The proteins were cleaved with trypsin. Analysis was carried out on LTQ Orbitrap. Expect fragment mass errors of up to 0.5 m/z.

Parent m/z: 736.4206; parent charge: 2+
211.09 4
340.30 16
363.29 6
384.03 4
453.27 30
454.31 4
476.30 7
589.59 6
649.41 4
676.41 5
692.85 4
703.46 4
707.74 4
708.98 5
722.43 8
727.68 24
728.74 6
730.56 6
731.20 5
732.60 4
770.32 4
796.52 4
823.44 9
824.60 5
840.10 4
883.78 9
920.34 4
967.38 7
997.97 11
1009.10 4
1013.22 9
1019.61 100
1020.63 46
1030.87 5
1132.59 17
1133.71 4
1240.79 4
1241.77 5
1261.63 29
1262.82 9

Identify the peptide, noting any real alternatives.
PLELPVFSLLMGR
Conf.: 0.99

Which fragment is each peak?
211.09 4 b2
340.30 16 b3
363.29 6 y3
384.03 4 none
453.27 30 b4
454.31 4 b4 M+1
476.30 7 y4
589.59 6 y5
649.41 4 b6
676.41 5 y6
692.85 4 none
703.46 4 none
707.74 4 none
708.98 5 none
722.43 8 none
727.68 24 parent-H2O++
728.74 6 none
730.56 6 none
731.20 5 none
732.60 4 none
770.32 4 none
796.52 4 b7
823.44 9 y7
824.60 5 y7 M+1
840.10 4 none
883.78 9 b8
920.34 4 none
967.38 7 none
997.97 11 none
1009.10 4 none
1013.22 9 none
1019.61 100 y9
1020.63 46 y9 M+1
1030.87 5 none
1132.59 17 y10
1133.71 4 y10 M+1
1240.79 4 b11
1241.77 5 none
1261.63 29 y11
1262.82 9 y11 M+1

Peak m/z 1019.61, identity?
You are looking at y9 at m/z 1019.61, which corresponds to the last 9 residues (PVFSLLMGR), charge 1+.

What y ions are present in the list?
y3, y4, y5, y6, y7, y9, y10 and y11.